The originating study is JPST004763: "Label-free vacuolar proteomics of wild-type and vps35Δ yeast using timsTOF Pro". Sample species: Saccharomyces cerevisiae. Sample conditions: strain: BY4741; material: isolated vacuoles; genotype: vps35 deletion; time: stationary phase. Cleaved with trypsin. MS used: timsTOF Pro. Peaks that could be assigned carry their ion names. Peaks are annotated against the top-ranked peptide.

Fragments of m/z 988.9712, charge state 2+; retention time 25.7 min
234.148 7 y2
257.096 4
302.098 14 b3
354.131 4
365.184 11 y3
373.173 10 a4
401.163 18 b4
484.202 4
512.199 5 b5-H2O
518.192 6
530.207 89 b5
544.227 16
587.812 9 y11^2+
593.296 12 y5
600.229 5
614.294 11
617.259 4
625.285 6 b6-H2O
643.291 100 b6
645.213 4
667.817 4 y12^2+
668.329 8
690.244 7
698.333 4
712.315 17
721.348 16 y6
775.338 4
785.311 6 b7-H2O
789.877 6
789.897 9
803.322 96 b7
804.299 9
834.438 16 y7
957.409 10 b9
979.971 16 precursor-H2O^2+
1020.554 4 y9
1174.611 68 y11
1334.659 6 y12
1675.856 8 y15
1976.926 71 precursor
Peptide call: DADVELC(+57.02)PGSVIQDLMSK [99%]
Modified residues: carbamidomethylation on C7 | Chemical formula: C82H137N21O31S2 | Calculated mass: 1975.9231 Da | Precursor error: +2.4 ppm | Source protein: Mannan polymerase I complex VAN1 subunit (VAN1, P23642) | Position in protein: 361-378 | Order not shown by the fragments: D1-D3, P8-G9, S10-V11, D14-L15, S17-K18